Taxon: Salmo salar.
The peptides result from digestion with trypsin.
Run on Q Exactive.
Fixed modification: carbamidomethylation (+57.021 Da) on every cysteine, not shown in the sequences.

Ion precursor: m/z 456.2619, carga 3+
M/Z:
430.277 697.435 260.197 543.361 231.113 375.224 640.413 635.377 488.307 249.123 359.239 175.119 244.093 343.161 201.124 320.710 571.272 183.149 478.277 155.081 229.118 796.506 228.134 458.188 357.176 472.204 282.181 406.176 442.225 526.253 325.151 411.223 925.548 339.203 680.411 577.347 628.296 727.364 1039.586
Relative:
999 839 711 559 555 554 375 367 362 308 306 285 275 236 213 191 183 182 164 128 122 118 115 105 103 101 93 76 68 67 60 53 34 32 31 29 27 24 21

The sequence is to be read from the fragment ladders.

A precursor at m/z 456.2619 with charge 3+ means a neutral mass of 1365.764 Da.

y ladder, read from the C-terminal end, beginning with water plus a proton (19.018):
y1 175.119: +156.101 = R
y3 359.239: +184.120 = a gap that fits A + L/I (order open)
y4 430.277: +71.038 = A
y5 543.361: +113.084 = L/I
y6 640.413: +97.052 = P
y7 697.435: +57.022 = G
y8 796.506: +99.071 = V
y9 925.548: +129.042 = E
y10 1039.586: +114.038 = N
Subtracting the last y ion from MH+: 327.19 = unidentified residues

b series, N-terminal residue first, counted from a proton (1.007):
b 442.225: +441.218 = unidentified residues
b 571.272: +129.047 = E
b 727.364: +156.092 = a gap that fits R, or G + V (order open)

Putting the steps together: <gap 327.19>NEVGPLA<gap 184.120>R. This is not a full sequence. I and L are not distinguished.

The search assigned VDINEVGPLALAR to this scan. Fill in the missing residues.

327.19: VDI, 327.179 by calculation
184.120: LA, 184.121 by calculation
Calculated mass 1365.762 Da; observed 1365.764 Da.

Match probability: 99%
Marked peaks: 155.08 = GP internal, 175.12 = y1, 201.12 = DI-CO internal, 228.13 = IN internal, 229.12 = DI internal, 244.09 = NE internal, 282.18 = PLA internal, 320.71 = y6(2+), 339.20 = GPLA internal, 343.16 = DIN internal, 357.18 = INE internal, 359.24 = y3, 430.28 = y4, 442.23 = b4, 472.20 = DINE internal, 543.36 = y5, 571.27 = b5, 640.41 = y6, 680.41 = y7-NH3, 697.44 = y7, 727.36 = b7, 796.51 = y8, 925.55 = y9, 1039.59 = y10